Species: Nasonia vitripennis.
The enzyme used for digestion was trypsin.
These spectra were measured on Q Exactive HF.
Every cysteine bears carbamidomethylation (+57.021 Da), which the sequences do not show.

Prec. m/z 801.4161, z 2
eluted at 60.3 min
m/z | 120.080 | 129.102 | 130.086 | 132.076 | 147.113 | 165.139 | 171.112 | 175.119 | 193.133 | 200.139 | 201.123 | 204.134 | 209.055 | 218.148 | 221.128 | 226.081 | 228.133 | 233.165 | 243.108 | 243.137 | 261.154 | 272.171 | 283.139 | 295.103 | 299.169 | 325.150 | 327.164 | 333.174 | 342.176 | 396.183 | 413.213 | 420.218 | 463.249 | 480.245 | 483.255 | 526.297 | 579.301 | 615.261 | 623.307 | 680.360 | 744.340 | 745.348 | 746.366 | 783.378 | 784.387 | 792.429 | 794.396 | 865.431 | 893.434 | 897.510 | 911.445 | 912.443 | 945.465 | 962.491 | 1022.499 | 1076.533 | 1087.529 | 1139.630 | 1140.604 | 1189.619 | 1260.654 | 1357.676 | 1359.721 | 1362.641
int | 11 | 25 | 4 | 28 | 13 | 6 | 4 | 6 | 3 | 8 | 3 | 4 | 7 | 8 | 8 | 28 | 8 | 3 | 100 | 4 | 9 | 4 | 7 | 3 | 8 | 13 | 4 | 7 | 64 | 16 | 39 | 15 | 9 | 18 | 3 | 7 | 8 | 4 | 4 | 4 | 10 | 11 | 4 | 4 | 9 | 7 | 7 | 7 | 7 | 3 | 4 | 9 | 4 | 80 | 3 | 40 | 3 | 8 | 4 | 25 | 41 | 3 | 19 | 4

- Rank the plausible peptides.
  NQVALNPANTVFDAK, 99%

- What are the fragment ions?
  120.080 [Imm-F] | 129.102 [y1-H2O] | 130.086 [y1-NH3] | 147.113 [y1] | 171.112 [internal VA] | 200.139 [y2-H2O] | 201.123 [y2-NH3] | 218.148 [y2] | 226.081 [b2-NH3] | 228.133 [internal QV] | 243.108 [b2] | 283.139 [internal NPA] | 299.169 [internal QVA] | 325.150 [b3-NH3] | 333.174 [y3] | 342.176 [b3] | 396.183 [b4-NH3] | 413.213 [b4] | 480.245 [y4] | 483.255 [internal PANTV] | 526.297 [b5] | 623.307 [b6-NH3] | 680.360 [y6] | 794.396 [y7] | 865.431 [y8] | 945.465 [y9-NH3] | 962.491 [y9] | 1076.533 [y10] | 1189.619 [y11] | 1260.654 [y12] | 1359.721 [y13]

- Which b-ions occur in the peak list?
  b2, b3, b4 and b5.

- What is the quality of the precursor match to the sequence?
  theoretical_mz=801.4177; error=-2.0 ppm.